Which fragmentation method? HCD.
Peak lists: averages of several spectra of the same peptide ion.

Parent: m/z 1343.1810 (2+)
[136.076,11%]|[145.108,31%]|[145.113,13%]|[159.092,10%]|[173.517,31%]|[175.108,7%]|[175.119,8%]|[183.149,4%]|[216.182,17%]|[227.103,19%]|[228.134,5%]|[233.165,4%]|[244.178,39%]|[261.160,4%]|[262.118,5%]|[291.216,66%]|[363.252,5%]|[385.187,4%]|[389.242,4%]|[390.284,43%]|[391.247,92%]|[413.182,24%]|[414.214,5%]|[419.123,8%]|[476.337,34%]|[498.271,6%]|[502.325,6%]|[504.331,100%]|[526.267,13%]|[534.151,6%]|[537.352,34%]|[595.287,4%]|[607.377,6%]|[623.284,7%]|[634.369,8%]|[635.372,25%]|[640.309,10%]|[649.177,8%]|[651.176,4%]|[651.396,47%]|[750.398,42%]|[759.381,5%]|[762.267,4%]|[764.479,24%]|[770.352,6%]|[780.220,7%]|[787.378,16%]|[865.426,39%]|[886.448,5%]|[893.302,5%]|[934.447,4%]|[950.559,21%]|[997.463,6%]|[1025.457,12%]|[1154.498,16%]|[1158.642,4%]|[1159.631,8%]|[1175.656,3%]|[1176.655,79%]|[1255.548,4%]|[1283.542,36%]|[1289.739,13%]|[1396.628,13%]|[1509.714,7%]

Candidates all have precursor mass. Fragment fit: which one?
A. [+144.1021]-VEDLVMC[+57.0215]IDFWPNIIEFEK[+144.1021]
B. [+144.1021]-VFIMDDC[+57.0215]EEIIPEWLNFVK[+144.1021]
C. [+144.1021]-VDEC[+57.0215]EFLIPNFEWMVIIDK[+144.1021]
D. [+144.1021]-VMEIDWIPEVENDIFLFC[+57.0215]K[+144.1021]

The peptide is [+144.1021]-VFIMDDC[+57.0215]EEIIPEWLNFVK[+144.1021] (B). Matches among the b and y ions: 2 for A, 19 for B, 2 for C and 2 for D.

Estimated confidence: 0.99
Ion assignments:
145.11: whole tag
159.09: immonium W
216.18: a1
227.10: internal-PE
228.13: internal-LN
233.17: internal-FI-CO
244.18: b1
261.16: internal-FI
262.12: internal-NF
291.22: y1
363.25: a2
390.28: y2
391.25: b2
413.18: internal-PEW
414.21: internal-WLN
419.12: internal-C[+57.0215]EE
476.34: a3
504.33: b3
526.27: internal-IPEW
534.15: internal-DC[+57.0215]EE
537.35: y3
607.38: a4
634.37: y4-NH3
635.37: b4
640.31: internal-PEWLN
651.40: y4
750.40: b5
764.48: y5
787.38: internal-PEWLNF
865.43: b6
950.56: y6
997.46: a7
1025.46: b7
1154.50: b8
1158.64: y8-H2O
1159.63: y8-NH3
1176.66: y8
1255.55: a9
1283.54: b9
1289.74: y9
1396.63: b10
1509.71: b11